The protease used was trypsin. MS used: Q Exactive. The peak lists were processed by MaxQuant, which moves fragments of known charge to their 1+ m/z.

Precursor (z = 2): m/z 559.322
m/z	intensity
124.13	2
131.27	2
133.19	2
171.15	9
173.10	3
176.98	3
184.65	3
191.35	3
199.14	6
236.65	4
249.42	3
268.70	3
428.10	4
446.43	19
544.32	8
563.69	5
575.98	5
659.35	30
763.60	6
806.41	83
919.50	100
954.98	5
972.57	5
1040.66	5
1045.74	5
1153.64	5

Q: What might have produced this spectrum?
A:
* VVIFDLQQR (99%)

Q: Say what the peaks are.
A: 171.15: a2; 199.14: b2; 544.32: y4; 659.35: y5; 806.41: y6; 919.50: y7

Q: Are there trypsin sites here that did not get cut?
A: There are none.

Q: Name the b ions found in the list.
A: b2.

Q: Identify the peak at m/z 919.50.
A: m/z 919.50 is identified as y7, representing the last 7 residues (IFDLQQR), charge 1+.

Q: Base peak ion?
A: Peak m/z 919.50 -> y7: the last 7 residues (IFDLQQR), charge 1+.